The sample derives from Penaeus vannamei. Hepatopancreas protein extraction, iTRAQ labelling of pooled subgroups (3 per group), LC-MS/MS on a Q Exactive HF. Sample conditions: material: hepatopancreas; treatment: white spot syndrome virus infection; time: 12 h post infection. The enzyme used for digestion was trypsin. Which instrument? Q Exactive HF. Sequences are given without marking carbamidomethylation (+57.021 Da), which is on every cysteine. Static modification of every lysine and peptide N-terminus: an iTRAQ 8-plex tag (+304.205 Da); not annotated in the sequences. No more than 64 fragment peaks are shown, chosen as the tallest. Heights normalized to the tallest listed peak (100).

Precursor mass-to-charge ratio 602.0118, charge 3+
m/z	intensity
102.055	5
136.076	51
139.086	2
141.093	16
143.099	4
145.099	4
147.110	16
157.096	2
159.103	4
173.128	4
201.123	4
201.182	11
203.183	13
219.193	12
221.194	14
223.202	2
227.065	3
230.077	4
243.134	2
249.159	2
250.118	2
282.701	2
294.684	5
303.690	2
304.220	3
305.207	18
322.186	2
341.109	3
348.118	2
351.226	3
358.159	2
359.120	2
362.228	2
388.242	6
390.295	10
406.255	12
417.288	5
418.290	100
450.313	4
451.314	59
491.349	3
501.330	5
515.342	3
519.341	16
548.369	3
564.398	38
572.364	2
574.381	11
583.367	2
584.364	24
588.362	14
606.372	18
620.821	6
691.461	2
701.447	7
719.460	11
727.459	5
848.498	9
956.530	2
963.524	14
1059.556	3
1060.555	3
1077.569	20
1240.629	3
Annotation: imm(E) = 102.06 | imm(Y) = 136.08 | int(IS-CO) = 173.13 | int(IS) = 201.12 | int(DN) = 230.08 | int(LE) = 243.13 | y2^2+ = 282.70 | int(EDN-H2O) = 341.11 | int(LED) = 358.16 | int(EDN) = 359.12 | b1 = 406.26 | y1 = 451.31 | a2 = 491.35 | b2-H2O = 501.33 | b2 = 519.34 | y2 = 564.40 | b3-H2O = 588.36 | b3 = 606.37 | a4 = 691.46 | b4-H2O = 701.45 | b4 = 719.46 | y3 = 727.46 | b5 = 848.50 | y5 = 956.53 | b6 = 963.52 | b7-H2O = 1059.56 | b7-H2O iso1 = 1060.56 | b7 = 1077.57 | b8 = 1240.63
Best hit: TISLEDNYLK - almost certain
Monoisotopic mass: 1803.0239 Da
Explained intensity: 50%
Organism: Penaeus vannamei
Residues the ladder does not order: none